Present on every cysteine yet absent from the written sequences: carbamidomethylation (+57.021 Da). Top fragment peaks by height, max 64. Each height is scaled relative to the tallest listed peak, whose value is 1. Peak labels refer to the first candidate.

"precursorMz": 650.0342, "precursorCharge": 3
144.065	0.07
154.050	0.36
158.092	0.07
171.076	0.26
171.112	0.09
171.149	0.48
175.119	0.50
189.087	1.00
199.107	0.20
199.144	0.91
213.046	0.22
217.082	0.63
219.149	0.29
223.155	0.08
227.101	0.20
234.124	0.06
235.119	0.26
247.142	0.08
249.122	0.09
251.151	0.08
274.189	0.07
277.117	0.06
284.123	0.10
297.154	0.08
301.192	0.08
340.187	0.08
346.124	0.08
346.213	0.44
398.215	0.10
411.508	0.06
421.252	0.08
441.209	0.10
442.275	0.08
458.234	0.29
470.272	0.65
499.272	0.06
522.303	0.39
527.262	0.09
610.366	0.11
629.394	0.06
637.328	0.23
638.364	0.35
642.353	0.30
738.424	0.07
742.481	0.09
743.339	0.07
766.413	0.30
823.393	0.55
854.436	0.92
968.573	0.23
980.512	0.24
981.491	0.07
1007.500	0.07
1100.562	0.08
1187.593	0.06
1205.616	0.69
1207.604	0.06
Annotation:
* 442.275 = a4
* 470.272 = b4
* 610.366 = a6
* 629.394 = y5
* 638.364 = b6
* 738.424 = a7
* 742.481 = y6
* 766.413 = b7
* 968.573 = y8
* 980.512 = b9
Ranking: {"RLAEPAQVDPELLQQLK": "90%"}
Mods: none | Error: +0.9 ppm | Backbone bonds with an ion: 6 of 16
Probably co-isolated: SEEFLHPTAIGEDTFVR (3+, m/z 649.99): y1 175.119, b2 217.082, b3 346.124, y3 421.252, y4 522.303, y5 637.328, y7 823.393, y11 1205.616

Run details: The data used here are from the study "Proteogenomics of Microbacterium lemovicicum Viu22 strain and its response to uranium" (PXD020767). Sample origin: Microbacterium sp. LEw-1055. Recorded for this sample: strain: Viu22. Peptides were produced with trypsin as the protease. The measurements were made on Q Exactive HF.